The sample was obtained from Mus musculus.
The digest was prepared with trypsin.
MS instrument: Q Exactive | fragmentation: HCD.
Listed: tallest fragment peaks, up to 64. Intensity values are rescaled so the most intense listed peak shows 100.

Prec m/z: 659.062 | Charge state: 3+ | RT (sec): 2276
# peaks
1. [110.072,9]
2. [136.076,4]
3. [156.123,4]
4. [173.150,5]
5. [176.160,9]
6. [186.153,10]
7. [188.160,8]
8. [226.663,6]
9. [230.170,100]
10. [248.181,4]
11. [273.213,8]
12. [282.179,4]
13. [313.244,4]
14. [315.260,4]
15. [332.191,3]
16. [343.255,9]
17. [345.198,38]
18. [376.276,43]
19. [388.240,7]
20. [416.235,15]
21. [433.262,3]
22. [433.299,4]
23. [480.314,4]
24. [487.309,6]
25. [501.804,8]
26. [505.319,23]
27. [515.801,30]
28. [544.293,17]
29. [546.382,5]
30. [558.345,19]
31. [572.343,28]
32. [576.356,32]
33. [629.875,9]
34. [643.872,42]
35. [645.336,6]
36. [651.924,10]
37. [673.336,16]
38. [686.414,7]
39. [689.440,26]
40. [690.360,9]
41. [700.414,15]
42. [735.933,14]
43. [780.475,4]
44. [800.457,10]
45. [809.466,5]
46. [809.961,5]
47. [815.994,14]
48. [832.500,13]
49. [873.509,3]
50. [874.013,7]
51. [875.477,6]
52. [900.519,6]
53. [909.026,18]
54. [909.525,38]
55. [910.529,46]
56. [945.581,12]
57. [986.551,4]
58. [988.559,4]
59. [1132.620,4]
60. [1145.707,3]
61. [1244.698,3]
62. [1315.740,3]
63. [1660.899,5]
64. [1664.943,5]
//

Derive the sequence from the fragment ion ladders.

The precursor at m/z 659.062, charge 3+, has a neutral mass of 1974.164 Da.

y series, C-terminal residue first, counted from water plus a proton (19.018):
y1 376.276: +357.258 = K(+229.16)
y2 505.319: +129.043 = E
y3 576.356: +71.037 = A
y4 689.440: +113.084 = L/I
y5 832.500: +143.060 = E(+14.02)
y6 945.581: +113.081 = L/I
Remainder from the last y ion to MH+: 1029.59 = an unread stretch

With a proton (1.007) as the starting point, the b ladder from the N-terminus reads:
b1 345.198: +344.191 = D with the terminal +229.16
b2 416.235: +71.037 = A
b3 544.293: +128.058 = Q
b4 673.336: +129.043 = E

Across the two ladders, b 673.336 to the complement of y 945.581: 357.26 = K(+229.16)

(tmt)-DAQEK(tmt)LE(me)LAEK(tmt), calculated mass 1974.161 Da, is the peptide that was matched. Telling L from I takes more than these masses.

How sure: 90%
What each peak is:
376.28  y1+ +K(tmt)
505.32  y2+ +E
576.36  y3+ +A
689.44  y4+ +L
832.50  y5+ +E(me)
945.58  y6+ +L
651.92  y7++ +K(tmt)
780.48  y9++ +QE
815.99  y10++ +A
345.20  b1+ +(tmt)-D
416.24  b2+ +A
544.29  b3+ +Q
673.34  b4+ +E
515.80  b5++ +K(tmt)
572.34  b6++ +L
643.87  b7++ +E(me)
700.41  b8++ +L
735.93  b9++ +A
800.46  b10++ +E
487.31  y2-H2O+
558.35  y3-H2O+
388.24  a2+
230.17  cleaved tag